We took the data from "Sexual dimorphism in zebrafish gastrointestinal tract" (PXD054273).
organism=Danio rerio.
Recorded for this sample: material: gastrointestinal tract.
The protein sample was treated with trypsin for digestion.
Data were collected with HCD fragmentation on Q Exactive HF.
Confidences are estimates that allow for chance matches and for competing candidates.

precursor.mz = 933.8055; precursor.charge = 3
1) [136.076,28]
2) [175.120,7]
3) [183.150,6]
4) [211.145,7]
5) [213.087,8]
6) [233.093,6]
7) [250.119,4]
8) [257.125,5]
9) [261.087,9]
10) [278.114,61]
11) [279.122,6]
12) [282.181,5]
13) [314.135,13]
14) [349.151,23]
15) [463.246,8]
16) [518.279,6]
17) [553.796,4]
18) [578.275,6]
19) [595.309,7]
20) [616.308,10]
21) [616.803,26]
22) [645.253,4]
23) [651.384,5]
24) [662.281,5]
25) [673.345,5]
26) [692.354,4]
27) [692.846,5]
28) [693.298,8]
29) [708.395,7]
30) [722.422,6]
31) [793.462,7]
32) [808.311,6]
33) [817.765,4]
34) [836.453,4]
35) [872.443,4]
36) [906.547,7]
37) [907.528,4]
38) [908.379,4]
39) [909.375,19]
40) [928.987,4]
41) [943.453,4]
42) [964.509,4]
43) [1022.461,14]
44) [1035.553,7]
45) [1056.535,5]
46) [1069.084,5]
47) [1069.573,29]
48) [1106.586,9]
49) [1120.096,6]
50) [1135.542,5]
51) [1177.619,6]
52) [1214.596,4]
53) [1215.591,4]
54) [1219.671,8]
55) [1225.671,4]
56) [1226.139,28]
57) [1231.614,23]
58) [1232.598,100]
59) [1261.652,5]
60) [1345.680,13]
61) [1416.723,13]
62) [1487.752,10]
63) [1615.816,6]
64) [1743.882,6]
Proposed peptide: YNAPDTPALLQQAALPLLTN[Deamidated]DDC[Carbamidomethyl]KR
Assignment confidence: 0.98
Elemental formula: C121H195N33O41S | Theoretical neutral mass: 2798.3909 Da | Mass error: +1.3 ppm | Bond coverage: 19 of 24 | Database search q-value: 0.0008 | Protein match: chymotrypsin (ctrb.1, Q7SX97) | Location: 164-188 | Taxon: Danio rerio | Precursor neutral mass: 2798.395 Da | Order taken from the database: Y1-N2, P7-L9, T19-N20, C23-K24
Annotation:
m/z 136.076: immonium Y
m/z 175.120: y1+
m/z 183.150: int(LP-CO)
m/z 211.145: int(LP)
m/z 213.087: int(PD)
m/z 250.119: a2+
m/z 257.125: int(QQ)
m/z 261.087: b2-NH3+
m/z 278.114: b2+
m/z 282.181: int(PAL)
m/z 314.135: int(PDT)
m/z 349.151: b3+
m/z 463.246: y3+
m/z 578.275: y4+
m/z 595.309: int(PDTPAL)
m/z 616.803: y10++
m/z 645.253: b6-NH3+
m/z 651.384: int(PALLQQ)
m/z 662.281: b6+
m/z 673.345: y11++
m/z 693.298: y5+
m/z 872.443: y15++
m/z 909.375: y7+
m/z 928.987: y16++
m/z 943.453: b9+
m/z 1022.461: y8+
m/z 1056.535: b10+
m/z 1069.573: y19++
m/z 1120.096: y20++
m/z 1135.542: y9+
m/z 1177.619: y21++
m/z 1214.596: y10-H2O+
m/z 1215.591: y10-H2O+ isotope
m/z 1226.139: y22++
m/z 1232.598: y10+
m/z 1261.652: y23++
m/z 1345.680: y11+
m/z 1416.723: y12+
m/z 1487.752: y13+
m/z 1615.816: y14+
m/z 1743.882: y15+